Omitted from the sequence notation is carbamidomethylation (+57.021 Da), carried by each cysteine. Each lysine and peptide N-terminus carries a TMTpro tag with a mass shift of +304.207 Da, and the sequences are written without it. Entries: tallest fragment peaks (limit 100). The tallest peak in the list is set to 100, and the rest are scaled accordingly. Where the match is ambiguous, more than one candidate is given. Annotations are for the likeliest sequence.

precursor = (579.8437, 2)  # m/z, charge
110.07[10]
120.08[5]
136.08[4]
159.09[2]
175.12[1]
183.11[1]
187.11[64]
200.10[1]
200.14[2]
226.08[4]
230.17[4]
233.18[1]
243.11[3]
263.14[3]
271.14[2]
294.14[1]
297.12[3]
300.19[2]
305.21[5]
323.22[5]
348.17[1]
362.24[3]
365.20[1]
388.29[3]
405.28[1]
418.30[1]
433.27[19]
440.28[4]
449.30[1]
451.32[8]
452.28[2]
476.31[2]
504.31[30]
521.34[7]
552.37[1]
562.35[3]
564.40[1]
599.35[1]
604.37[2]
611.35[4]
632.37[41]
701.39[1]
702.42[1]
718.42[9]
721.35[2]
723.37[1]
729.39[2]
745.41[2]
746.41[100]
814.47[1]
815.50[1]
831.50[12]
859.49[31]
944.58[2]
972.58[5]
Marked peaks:
m/z 187.11: y2
m/z 200.10: internal AQ
m/z 243.11: internal QN
m/z 271.14: internal AAQ
m/z 300.19: y3
m/z 305.21: intact tag
m/z 362.24: b1
m/z 405.28: a2
m/z 433.27: b2
m/z 476.31: a3
m/z 504.31: b3
m/z 604.37: a4
m/z 632.37: b4
m/z 718.42: a5
m/z 729.39: b5-NH3
m/z 746.41: b5
m/z 831.50: a6
m/z 859.49: b6
m/z 944.58: a7
m/z 972.58: b7
Assignment: GAAQNIIPA
Assignment confidence: 99%
Modifications: only the fixed ones | Molecular formula: C45[13C]7H88N12[15N]2O15 | Theoretical neutral mass: 1157.6729 Da | Matched intensity: 78% | Cleavages seen: 7 of 8 | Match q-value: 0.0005 | Neutral mass: 1157.673 Da | Specificity: one end was not made by the enzyme | Stretches of unproven order: P8-A9

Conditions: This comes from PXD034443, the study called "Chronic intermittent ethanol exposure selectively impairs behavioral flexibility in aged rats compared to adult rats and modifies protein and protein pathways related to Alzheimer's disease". Sample organism: Rattus norvegicus. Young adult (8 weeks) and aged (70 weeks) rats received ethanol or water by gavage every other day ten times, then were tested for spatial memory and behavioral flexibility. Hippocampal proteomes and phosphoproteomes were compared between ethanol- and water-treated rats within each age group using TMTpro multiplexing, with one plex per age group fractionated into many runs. Sample conditions: material: hippocampus; time: young adult (8 weeks old at start); tmt mix: ethanol gavage and water gavage rats; fraction: 24. The protein sample was treated with trypsin for digestion. Instrument used: Q Exactive HF.